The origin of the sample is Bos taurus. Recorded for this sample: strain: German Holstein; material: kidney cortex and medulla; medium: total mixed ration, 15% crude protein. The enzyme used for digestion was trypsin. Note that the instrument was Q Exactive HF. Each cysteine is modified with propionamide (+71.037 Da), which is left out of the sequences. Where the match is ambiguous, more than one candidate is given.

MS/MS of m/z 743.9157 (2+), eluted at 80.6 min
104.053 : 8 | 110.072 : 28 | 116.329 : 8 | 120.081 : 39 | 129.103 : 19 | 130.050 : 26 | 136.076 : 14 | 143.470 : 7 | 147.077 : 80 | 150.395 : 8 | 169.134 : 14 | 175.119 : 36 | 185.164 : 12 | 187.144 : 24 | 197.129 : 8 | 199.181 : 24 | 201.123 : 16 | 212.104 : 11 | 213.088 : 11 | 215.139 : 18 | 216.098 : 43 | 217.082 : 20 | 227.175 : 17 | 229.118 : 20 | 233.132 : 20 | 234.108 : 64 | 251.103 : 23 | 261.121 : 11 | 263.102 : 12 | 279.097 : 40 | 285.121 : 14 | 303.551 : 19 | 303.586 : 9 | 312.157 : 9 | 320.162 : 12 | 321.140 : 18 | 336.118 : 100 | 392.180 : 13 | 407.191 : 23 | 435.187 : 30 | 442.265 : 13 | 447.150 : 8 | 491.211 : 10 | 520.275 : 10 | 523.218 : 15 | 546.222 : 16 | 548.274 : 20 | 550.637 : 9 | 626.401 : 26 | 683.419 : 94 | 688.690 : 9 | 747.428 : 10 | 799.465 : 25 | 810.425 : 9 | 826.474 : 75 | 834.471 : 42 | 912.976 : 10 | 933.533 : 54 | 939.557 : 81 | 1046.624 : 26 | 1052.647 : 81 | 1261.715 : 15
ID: DYGVLLE(me)GPGLALR
Match confidence: probable
Elemental formula: C68H111N17O20
Calculated mass: 1485.8191 Da
Precursor error: -1.5 ppm
Bond coverage: 8 of 13
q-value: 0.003
Taxon: Bos taurus
Measured neutral mass: 1485.817 Da
Order not fixed by the main ion series: D1-Y2, P9-L13
Peak labels: 136.076 is Imm-Y, 175.119 is y1, 212.104 is GPG internal, 251.103 is a2, 279.097 is b2, 320.162 is YGV internal, 336.118 is b3, 407.191 is a4, 435.187 is b4, 520.275 is a5, 548.274 is b5, 626.401 is y6, 683.419 is y7, 826.474 is y8, 939.557 is y9, 1052.647 is y10